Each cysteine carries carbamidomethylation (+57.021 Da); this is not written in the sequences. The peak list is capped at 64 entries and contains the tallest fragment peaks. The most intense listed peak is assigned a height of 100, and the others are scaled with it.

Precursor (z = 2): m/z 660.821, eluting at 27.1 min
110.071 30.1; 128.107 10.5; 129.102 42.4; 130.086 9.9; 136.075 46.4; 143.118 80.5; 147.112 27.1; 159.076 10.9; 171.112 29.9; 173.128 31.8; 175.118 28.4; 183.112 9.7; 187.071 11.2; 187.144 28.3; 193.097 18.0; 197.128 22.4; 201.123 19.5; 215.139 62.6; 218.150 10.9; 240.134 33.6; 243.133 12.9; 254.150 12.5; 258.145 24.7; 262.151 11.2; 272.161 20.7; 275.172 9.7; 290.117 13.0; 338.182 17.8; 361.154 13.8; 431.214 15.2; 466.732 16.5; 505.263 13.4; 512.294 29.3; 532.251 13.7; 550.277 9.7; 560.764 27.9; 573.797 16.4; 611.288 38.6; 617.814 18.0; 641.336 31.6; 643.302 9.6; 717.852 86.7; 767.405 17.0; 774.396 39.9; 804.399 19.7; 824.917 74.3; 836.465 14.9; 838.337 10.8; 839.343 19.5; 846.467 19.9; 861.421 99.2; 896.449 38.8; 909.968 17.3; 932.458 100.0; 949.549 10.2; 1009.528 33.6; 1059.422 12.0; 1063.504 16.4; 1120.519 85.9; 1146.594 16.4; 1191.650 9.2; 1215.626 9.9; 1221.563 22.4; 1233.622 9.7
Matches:
1. VTGMAGYEHLSR [very strong]
Modified residues: none | Elemental formula: C56H89N17O18S | Matched intensity: 47% | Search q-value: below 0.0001
Peak labels:
- 175.118: y1
- 262.151: y2
- 512.294: y4
- 641.336: y5
- 804.399: y6
- 861.421: y7
- 431.214: y7^2
- 932.458: y8
- 466.732: y8^2
- 1063.504: y9
- 532.251: y9^2
- 1120.519: y10
- 560.764: y10^2
- 1221.563: y11
- 611.288: y11^2
- 201.123: b2
- 258.145: b3
- 183.112: b2-18
- 240.134: b3-18
- 173.128: a2
- 159.076: internal TG
- 290.117: internal TGM
- 338.182: internal HLS
- 361.154: internal TGMA
- 110.071: immonium H
- 136.075: immonium Y

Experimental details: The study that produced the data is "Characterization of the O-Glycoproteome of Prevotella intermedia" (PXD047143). The biological material was derived from Prevotella intermedia ATCC 25611 = DSM 20706. Experimental condition: strain: ATCC 25611. Digest: trypsin. Instrument | Orbitrap Fusion Lumos.